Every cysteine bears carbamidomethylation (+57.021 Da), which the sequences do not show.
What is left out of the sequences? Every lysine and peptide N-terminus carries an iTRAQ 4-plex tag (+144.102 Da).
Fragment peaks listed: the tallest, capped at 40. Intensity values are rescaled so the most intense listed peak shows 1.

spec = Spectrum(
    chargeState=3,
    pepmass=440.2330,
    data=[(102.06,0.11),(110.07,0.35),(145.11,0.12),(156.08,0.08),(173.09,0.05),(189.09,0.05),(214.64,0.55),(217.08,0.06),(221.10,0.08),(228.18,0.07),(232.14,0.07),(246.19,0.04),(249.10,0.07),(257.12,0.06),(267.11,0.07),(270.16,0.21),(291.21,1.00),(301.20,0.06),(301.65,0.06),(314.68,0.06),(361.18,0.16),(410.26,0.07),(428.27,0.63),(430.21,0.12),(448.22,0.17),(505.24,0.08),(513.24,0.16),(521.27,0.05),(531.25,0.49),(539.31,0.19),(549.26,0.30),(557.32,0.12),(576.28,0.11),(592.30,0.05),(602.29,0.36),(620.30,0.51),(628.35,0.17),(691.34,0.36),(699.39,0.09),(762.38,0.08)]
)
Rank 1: SESTAAAEHK
Match confidence: 0.99
Mass error: +0.3 ppm
Matched intensity: 89%
Backbone bonds with an ion: 9 of 9
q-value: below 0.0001
Measured neutral mass: 1317.677 Da
Annotation:
- y1+, 291.21
- y2+, 428.27
- y2++, 214.64
- y3+, 557.32
- y4+, 628.35
- y4++, 314.68
- y5+, 699.39
- b1+, 232.14
- b2+, 361.18
- b3+, 448.22
- b4+, 549.26
- b5+, 620.30
- b6+, 691.34
- b7+, 762.38
- y2-H2O+, 410.26
- y3-H2O+, 539.31
- y3-H2O++, 270.16
- b3-H2O+, 430.21
- b4-H2O+, 531.25
- b5-H2O+, 602.29
- a4+, 521.27
- int. TA, 173.09
- int. ST, 189.09
- int. ES, 217.08
- int. EH-H2O, 249.10
- int. EH, 267.11
- imm(E), 102.06
- imm(H), 110.07
- tag ion, 145.11

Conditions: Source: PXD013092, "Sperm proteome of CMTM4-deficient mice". Source organism: Mus musculus. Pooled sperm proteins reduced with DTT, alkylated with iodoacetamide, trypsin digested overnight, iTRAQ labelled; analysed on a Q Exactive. The sample: material: sperm; itraq mix: Cmtm4 knockout and wild type. Digestion of the proteins employed trypsin. MS used: Q Exactive.